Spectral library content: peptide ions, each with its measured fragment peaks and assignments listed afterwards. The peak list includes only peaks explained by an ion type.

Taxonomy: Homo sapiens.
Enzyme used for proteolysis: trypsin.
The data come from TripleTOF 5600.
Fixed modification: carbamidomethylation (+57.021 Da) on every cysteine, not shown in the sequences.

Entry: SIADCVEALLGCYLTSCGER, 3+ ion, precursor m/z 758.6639
86.10 250 imm(L/I)
133.04 94 imm(C(cam))
136.07 297 imm(Y)
173.13 266 a2
175.11 98 y1
201.12 187 b2
276.06 109 int(DC)
347.10 156 int(ADC)
355.15 109 y6++
361.18 215 y3
381.12 118 int(GCY)
387.18 78 b4
389.15 98 int(CVE)
504.17 94 int(DCVE)
521.20 141 y4
529.20 109 b5-H2O
608.24 394 y5
709.28 859 y6
804.36 196 y7-H2O
822.37 999 y7
828.35 218 b8-H2O
846.35 344 b8
959.44 343 b9
985.45 359 y8
1072.53 94 b10
1145.46 278 y9
1202.47 780 y10
Match confidence: 0.99

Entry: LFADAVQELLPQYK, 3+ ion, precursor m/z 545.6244
84.04 131 imm(E-H2O)
86.10 304 imm(L/I)
101.07 93 imm(Q)
120.08 132 imm(F)
233.16 166 a2
261.16 93 b2
268.15 73 y4++
310.17 164 y2
332.19 55 b3
334.14 109 int(FAD)
389.18 116 int(PQY)
405.17 109 int(FADA)
438.23 140 y3
500.24 92 b5-H2O
500.77 162 y8-H2O++
518.26 328 b5
535.29 999 y4
648.38 257 y5
745.39 61 b7
761.45 264 y6
872.49 84 y7-H2O
874.43 124 b8
890.50 241 y7
987.52 62 b9
1001.54 69 y8-NH3
1018.55 97 y8
Match confidence: 0.99